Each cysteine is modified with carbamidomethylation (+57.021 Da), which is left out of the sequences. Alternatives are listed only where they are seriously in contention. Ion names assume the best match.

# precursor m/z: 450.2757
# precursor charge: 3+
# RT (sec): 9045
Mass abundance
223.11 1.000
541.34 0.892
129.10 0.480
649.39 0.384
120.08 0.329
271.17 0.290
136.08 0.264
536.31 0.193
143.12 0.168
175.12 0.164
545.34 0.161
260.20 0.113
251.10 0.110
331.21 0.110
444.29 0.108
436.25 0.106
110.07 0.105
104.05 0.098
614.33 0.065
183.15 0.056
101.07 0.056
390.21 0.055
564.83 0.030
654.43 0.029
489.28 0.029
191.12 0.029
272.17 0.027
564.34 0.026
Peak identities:
| m/z | ion |
|---|---|
| 175.12 | y1 |
| 331.21 | y3 |
| 444.29 | y4 |
| 541.34 | y5 |
| 271.17 | y5(2+) |
| 654.43 | y6 |
| 545.34 | y10(2+) |
| 436.25 | internal-PPIQ |
| 101.07 | immonium Q |
| 104.05 | immonium M |
Sequence: MKPPIQLPLGVR [99%]
Mods: none; Formula: C62H109N17O14S; Mass error: -0.6 ppm; Neutral mass: 1347.805 Da; Order taken from the database: M1-K2, P3-Q6, G10-V11

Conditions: The analysed material came from Pseudomonas putida KT2440. Recorded for this sample: strain: PaW85 (KT2440 isogenic); material: whole cells; genotype: truA deletion; medium: M9 glucose + casamino acids; time: mid-log phase. The sample was digested using trypsin. The measurements were made on LTQ Orbitrap XL.